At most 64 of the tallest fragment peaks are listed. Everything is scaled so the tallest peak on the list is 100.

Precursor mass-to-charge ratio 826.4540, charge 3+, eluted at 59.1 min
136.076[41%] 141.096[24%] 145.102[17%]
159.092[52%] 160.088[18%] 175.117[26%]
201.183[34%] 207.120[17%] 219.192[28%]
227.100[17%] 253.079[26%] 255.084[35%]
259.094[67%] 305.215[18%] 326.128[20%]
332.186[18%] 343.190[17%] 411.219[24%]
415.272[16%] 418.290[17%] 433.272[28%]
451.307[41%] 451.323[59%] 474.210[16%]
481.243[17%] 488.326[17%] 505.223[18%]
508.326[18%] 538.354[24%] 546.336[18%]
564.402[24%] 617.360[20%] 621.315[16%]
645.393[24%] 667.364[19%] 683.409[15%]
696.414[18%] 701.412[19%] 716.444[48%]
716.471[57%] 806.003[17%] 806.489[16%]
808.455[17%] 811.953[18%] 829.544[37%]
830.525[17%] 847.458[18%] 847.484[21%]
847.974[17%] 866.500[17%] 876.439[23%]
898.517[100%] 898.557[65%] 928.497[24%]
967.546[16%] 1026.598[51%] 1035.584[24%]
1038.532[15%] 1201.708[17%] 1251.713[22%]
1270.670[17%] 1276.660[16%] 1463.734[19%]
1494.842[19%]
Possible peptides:
1) (itraq8)-QLVALWADSYQPALELLSR - fairly high
Modified residues: an iTRAQ 8-plex tag on the N-terminus | Chemical formula: C107[13C]7H181N28[15N]O32 | Monoisotopic mass: 2476.3633 Da | Bonds covered: 8 of 18 | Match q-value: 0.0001 | From protein: J domain-containing protein (Ahy_A01g000347, A0A445EJX6) | Position in protein: 714-732 | Protein's organism: Arachis hypogaea | Observed mass: 2476.340 Da | Residues the ladder does not order: L2-A4, W6-D8, S9-Y10, Q11-L14, L16-S18
Assigned peaks:
- imm(Y), 136.076
- imm(W), 159.092
- y1, 175.117
- whole tag, 305.215
- b1, 433.272
- y4, 488.326
- y5, 617.360
- b4, 716.471
- b5, 829.544
- y9, 1026.598
- b8, 1201.708

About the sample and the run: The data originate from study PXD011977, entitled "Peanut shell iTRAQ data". The sample originates from Arachis hypogaea. Conditions of this sample: run type: fraction series; material: shell; extract: high-pH reversed-phase peptide fraction; itraq channels: mixed treatment conditions. Protease: trypsin. The data come from TripleTOF 5600.